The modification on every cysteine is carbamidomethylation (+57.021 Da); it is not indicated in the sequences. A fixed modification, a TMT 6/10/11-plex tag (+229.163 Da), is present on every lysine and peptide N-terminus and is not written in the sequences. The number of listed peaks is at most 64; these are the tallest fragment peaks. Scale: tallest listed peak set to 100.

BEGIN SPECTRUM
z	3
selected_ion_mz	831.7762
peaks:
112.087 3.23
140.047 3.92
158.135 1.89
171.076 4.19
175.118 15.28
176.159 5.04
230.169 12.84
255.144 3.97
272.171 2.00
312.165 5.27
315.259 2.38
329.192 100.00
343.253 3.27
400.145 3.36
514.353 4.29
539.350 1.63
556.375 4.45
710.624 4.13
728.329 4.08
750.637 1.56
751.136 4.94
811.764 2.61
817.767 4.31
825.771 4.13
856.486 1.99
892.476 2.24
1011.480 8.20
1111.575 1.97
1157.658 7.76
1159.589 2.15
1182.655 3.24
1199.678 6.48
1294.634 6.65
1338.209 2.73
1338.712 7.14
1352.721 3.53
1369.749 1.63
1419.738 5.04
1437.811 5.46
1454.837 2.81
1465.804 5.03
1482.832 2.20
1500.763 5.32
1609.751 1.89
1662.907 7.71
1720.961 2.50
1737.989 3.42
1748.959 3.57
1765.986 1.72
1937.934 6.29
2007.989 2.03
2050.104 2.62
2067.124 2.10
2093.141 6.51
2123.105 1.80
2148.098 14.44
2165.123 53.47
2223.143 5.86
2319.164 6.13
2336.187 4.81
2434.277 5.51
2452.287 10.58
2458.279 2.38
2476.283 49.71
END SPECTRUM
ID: IGRP[Oxidation]GFP[Oxidation]GRP[Oxidation]GIP[Oxidation]GLP[Oxidation]GNDGPR
Assignment confidence: 0.40
Close rivals: something else - 0.60
Precursor neutral mass: 2492.307 Da
Fragment assignments:
175.12 y1
272.17 y2
329.19 y3
728.33 y7
1011.48 y10
1294.63 y13
1937.93 y19
343.25 b1
556.38 b3
1199.68 b9
1369.75 b11
1482.83 b12
1765.99 b15
2050.10 b18
2165.12 b19
1111.58 b20++
255.14 y2-NH3
312.17 y3-NH3
539.35 b3-NH3
856.49 b6-NH3
1182.66 b9-NH3
1352.72 b11-NH3
1465.80 b12-NH3
1748.96 b15-NH3
2148.10 b19-NH3
315.26 a1
1454.84 a12
1737.99 a15
825.77 precursor-H2O+++
171.08 internal P[Oxidation]G
400.15 internal P[Oxidation]GND
112.09 imm. R-NH3
230.17 cleaved tag

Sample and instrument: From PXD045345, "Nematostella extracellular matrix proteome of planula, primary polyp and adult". Sample: Nematostella vectensis. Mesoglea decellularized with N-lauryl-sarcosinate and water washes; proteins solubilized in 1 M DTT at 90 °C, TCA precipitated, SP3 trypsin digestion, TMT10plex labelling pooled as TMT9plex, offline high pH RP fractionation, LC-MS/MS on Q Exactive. Conditions of this sample: material: decellularized mesoglea (extracellular matrix). Proteolytic enzyme: trypsin. Analysis was carried out on Q Exactive.